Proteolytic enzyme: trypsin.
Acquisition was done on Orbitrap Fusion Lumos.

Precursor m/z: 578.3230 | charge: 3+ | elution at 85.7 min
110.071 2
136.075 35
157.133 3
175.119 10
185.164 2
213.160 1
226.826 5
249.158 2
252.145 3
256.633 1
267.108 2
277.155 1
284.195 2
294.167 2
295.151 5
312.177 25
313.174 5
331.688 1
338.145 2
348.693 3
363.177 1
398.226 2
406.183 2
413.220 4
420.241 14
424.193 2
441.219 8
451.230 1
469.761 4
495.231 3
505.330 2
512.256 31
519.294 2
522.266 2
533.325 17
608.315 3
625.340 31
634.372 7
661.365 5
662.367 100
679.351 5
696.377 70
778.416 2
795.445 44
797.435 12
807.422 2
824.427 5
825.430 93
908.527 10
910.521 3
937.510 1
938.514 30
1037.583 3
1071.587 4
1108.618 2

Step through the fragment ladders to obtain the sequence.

Precursor m/z = 578.3230, charge = 3+, neutral mass = 1731.947 Da.

y ladder from the C-terminus, baseline water + proton = 19.018:
y1 175.119: +156.101 = R
y2 312.177: +137.058 = H
y3 441.219: +129.042 = E
y4 512.256: +71.037 = A
y5 625.340: +113.084 = L/I
y6 696.377: +71.037 = A
y7 795.445: +99.068 = V
y8 908.527: +113.082 = L/I
y9 1071.587: +163.060 = Y
From the last y ion to the intact peptide (MH+): 661.37 = unidentified residues

For the b series, read from the N-terminus and start from a proton (1.007):
b1 420.241: +419.234 = D with the terminal +304.21
b2 533.325: +113.084 = L/I
b3 662.367: +129.042 = E
b4 825.430: +163.063 = Y
b5 938.514: +113.084 = L/I
b6 1037.583: +99.069 = V
b7 1108.618: +71.035 = A

The match is [TMTpro]-DLEYLVALAEHR (calculated mass 1731.948 Da). These steps cannot tell L from I.

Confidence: 99%
Interpreted peaks:
110.07  immonium H
136.08  immonium Y
175.12  y1
185.16  internal LV-CO
213.16  internal LV
249.16  internal YL-CO
256.63  y4++
267.11  internal EH
277.16  internal YL
284.20  internal LVA
294.17  y2-H2O
295.15  y2-NH3
312.18  y2
313.17  y5++
338.15  internal AEH
348.69  y6++
398.23  y7++
420.24  b1
424.19  y3-NH3
441.22  y3
451.23  internal LAEH
495.23  y4-NH3
505.33  a2
512.26  y4
533.33  b2
608.32  y5-NH3
625.34  y5
634.37  a3
662.37  b3
679.35  y6-NH3
696.38  y6
778.42  y7-NH3
795.45  y7
797.44  a4
807.42  b4-H2O
825.43  b4
908.53  y8
910.52  a5
938.51  b5
1037.58  b6
1071.59  y9
1108.62  b7